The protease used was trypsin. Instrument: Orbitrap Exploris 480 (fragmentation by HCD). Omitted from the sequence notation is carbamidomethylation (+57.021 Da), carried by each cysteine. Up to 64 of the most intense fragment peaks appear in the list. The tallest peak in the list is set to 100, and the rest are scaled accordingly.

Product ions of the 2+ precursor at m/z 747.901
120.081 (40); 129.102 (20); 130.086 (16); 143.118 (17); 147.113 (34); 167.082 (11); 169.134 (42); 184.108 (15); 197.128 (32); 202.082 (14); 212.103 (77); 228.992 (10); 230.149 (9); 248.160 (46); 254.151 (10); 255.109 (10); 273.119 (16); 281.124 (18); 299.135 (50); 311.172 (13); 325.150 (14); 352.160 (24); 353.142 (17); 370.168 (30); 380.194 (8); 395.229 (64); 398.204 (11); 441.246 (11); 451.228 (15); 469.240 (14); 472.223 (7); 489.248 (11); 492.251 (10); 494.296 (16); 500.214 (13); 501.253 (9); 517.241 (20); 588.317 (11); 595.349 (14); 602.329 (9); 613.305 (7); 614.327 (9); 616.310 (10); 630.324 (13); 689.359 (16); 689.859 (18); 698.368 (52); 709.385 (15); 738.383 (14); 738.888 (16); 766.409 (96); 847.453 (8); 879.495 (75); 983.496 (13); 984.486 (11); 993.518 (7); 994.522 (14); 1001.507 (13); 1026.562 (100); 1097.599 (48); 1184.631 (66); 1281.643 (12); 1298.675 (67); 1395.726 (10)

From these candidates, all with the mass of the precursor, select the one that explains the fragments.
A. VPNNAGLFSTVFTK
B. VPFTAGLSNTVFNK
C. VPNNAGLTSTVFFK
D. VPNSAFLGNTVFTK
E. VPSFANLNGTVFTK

D
Matching b and y ions: 12 for A, 5 for B, 8 for C, 20 for D and 14 for E.

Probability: 99%
Peak assignments: 147.113 [y1], 248.160 [y2], 395.229 [y3], 494.296 [y4], 595.349 [y5], 709.385 [y6], 766.409 [y7], 879.495 [y8], 1026.562 [y9], 1097.599 [y10], 1184.631 [y11], 1298.675 [y12], 1395.726 [y13], 698.368 [y13(2+)], 197.128 [b2], 311.172 [b3], 398.204 [b4], 469.240 [b5], 616.310 [b6], 1001.507 [b10], 129.102 [y1-H2O], 130.086 [y1-NH3], 230.149 [y2-H2O], 1281.643 [y12-NH3], 689.359 [y13-H2O(2+)], 689.859 [y13-NH3(2+)], 380.194 [b4-H2O], 451.228 [b5-H2O], 983.496 [b10-H2O], 984.486 [b10-NH3], 169.134 [a2], 441.246 [a5], 588.317 [a6], 184.108 [internal-PN-CO], 202.082 [internal-NS], 212.103 [internal-PN], 255.109 [internal-NSA-H2O], 273.119 [internal-NSA], 281.124 [internal-PNS-H2O], 299.135 [internal-PNS], 517.241 [internal-PNSAF], 630.324 [internal-PNSAFL], 120.081 [immonium F]